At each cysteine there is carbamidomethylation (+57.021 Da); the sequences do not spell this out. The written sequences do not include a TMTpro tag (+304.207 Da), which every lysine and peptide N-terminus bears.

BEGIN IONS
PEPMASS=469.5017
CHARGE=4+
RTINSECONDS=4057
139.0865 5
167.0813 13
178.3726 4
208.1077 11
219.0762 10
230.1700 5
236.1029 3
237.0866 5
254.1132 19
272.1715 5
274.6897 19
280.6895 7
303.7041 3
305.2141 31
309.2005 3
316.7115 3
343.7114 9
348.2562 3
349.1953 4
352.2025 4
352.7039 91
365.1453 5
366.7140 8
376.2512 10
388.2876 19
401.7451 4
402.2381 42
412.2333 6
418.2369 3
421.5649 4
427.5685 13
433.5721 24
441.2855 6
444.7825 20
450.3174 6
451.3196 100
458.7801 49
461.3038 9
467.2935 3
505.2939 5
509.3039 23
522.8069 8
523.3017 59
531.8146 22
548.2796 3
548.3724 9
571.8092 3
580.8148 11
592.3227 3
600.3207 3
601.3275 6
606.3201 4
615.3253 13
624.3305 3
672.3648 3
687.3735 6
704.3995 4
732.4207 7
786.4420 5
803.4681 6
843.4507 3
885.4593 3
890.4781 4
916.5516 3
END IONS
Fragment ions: {"y1": 451.3196, "y2": 548.3724, "y2++": 274.6897, "b4": 704.3995, "b4++": 352.7039, "b5": 803.4681, "b5++": 402.2381, "b6": 916.5516, "b6++": 458.7801, "b7++": 523.3017, "b8++": 580.8148, "y3-H3PO4++": 309.2005, "y4-H3PO4": 732.4207, "y4-H3PO4++": 366.7140, "b4-NH3": 687.3735, "b5-NH3": 786.4420, "b8-H2O++": 571.8092, "b9-H3PO4++": 615.3253, "cleaved tag": 305.2141}
Candidate: RAGDVLEDS[Phospho]PK
P(correct): 0.98
PTMs: phosphorylation on S9; Formula: C65[13C]14H134N17[15N]4O28P; Theoretical neutral mass: 1873.9796 Da; Intensity explained: 58%; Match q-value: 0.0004; Source protein: Hepatoma-derived growth factor (Hdgf, P51859); Residues: 157-167; Organism: Mus musculus

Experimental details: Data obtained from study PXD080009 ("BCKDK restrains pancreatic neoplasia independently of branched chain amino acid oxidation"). The specimen is from Mus musculus. The sample: material: pancreas tissue; extract: phosphopeptide enrichment (Fe-NTA). Protease: trypsin. The instrument in this experiment was Orbitrap Fusion Lumos; ions were fragmented by HCD.